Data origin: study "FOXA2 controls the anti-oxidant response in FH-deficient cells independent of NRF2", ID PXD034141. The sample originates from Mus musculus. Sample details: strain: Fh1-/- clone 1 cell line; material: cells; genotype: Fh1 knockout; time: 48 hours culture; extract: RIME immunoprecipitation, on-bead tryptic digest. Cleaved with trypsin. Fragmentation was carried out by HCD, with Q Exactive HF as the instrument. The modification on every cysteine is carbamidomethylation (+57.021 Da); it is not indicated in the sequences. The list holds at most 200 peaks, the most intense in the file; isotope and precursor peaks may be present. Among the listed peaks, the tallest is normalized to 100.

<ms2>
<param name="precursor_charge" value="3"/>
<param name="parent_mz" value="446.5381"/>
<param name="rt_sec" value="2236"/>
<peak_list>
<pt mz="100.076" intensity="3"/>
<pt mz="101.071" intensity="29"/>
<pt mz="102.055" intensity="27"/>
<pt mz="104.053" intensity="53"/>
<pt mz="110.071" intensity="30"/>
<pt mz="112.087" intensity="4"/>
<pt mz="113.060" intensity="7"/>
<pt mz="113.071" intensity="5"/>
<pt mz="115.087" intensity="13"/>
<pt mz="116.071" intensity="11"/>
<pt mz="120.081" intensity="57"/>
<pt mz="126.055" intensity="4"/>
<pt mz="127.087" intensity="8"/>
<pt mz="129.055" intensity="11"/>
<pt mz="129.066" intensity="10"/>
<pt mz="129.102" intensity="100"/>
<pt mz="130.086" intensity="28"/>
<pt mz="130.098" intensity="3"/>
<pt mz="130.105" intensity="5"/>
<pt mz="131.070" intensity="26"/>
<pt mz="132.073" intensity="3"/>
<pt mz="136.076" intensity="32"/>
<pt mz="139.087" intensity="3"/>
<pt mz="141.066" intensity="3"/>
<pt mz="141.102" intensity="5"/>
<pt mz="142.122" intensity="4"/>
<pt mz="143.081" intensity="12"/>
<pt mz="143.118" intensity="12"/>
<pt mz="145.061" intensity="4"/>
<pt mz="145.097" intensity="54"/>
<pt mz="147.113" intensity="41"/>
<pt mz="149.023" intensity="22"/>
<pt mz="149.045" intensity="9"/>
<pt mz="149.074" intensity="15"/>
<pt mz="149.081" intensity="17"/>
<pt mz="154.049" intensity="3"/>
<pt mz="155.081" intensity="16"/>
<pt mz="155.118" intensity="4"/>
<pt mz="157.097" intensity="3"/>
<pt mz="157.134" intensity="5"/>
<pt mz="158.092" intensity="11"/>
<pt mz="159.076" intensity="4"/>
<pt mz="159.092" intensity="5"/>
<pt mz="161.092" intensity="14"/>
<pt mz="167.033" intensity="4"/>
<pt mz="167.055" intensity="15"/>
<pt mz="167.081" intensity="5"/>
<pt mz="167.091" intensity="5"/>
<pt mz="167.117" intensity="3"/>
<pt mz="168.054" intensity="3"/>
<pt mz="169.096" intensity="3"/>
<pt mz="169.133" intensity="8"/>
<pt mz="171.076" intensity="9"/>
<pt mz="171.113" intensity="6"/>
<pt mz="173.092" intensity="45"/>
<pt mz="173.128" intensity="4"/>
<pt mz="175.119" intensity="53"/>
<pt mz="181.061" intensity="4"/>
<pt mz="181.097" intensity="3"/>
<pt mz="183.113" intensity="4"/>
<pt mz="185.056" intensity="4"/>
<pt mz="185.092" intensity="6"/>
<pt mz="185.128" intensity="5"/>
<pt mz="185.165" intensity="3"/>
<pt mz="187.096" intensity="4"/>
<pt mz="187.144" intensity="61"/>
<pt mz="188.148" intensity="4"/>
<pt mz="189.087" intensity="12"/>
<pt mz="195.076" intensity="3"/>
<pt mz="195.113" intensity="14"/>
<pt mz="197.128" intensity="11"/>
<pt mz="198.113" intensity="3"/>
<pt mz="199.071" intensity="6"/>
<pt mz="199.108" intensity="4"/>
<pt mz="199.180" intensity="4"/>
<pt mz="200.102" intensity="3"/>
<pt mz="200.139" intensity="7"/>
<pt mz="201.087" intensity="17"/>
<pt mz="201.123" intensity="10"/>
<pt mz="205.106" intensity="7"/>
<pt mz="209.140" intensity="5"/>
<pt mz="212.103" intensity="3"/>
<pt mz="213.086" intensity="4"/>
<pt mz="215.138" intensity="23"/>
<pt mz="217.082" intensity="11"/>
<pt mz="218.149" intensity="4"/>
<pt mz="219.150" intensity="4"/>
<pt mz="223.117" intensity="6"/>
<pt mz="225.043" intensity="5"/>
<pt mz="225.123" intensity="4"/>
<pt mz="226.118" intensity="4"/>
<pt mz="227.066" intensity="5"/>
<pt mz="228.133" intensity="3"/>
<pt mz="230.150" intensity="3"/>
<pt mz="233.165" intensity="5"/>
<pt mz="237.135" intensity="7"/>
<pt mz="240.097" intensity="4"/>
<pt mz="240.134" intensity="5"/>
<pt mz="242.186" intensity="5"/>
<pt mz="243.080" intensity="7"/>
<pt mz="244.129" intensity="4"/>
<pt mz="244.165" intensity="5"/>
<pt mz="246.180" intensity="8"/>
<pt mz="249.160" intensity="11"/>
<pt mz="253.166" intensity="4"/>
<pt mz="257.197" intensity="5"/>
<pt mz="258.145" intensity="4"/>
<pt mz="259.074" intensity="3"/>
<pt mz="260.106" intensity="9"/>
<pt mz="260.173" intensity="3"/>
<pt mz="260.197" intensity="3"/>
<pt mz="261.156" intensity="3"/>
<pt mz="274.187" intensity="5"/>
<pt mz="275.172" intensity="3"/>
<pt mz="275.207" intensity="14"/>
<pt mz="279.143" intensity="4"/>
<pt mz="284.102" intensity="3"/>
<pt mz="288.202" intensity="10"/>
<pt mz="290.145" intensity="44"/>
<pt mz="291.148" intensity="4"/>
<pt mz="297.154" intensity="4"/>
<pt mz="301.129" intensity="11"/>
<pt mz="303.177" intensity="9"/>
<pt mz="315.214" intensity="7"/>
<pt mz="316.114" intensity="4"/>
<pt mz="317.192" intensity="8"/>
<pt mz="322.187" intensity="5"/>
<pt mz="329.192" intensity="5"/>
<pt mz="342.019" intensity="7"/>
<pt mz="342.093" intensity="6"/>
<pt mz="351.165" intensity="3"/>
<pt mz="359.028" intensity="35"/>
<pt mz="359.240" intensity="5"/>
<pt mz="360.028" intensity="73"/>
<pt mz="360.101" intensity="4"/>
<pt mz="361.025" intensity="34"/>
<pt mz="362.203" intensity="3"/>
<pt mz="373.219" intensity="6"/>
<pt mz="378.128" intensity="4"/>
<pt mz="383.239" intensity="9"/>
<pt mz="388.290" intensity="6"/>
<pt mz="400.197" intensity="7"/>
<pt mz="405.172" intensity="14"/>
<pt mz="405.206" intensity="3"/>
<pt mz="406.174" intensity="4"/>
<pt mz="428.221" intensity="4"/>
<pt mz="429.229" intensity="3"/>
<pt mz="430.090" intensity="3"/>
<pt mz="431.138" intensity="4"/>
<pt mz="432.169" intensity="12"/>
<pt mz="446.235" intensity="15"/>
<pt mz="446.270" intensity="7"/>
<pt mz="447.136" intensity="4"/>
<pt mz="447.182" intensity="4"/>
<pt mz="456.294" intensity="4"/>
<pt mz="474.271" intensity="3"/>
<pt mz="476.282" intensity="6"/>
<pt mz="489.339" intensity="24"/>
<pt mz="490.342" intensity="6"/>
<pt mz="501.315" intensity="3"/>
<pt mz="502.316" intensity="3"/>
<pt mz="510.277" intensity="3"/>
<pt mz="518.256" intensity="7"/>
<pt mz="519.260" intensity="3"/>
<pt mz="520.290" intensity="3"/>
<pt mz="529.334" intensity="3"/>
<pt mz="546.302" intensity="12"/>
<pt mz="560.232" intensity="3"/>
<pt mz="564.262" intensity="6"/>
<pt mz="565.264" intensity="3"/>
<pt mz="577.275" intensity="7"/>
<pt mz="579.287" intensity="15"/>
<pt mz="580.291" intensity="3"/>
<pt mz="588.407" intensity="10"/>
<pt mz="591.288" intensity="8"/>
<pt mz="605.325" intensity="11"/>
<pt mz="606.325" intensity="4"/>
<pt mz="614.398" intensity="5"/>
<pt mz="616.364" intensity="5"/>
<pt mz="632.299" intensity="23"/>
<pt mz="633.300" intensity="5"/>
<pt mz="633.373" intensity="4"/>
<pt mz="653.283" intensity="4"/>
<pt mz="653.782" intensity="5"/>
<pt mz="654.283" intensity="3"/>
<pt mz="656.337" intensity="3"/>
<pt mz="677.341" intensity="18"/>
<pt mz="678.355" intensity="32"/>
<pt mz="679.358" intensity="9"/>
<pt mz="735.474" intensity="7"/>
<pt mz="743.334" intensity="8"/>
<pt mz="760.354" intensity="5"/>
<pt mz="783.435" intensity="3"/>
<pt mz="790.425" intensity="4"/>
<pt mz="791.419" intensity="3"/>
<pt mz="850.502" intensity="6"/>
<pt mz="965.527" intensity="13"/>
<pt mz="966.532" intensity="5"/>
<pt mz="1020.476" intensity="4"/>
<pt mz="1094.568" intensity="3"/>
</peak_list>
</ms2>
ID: TSEDDIMYHVK, 99%
Modified residues: none
Theoretical neutral mass: 1336.5969 Da
Precursor mass error: -3.3 ppm
Bond coverage: 8 of 10
Protein's organism: Mus musculus
Precursor neutral mass: 1336.592 Da
Fragment ions: 147.113 y1; 246.180 y2; 383.239 y3; 546.302 y4; 677.341 y5; 790.425 y6; 1020.476 y8; 189.087 b2; 129.102 y1-H2O; 130.086 y1-NH3; 171.076 b2-H2O; 161.092 a2; 102.055 imm(E); 104.053 imm(M); 110.071 imm(H); 136.076 imm(Y); 130.105 y1-H2O iso1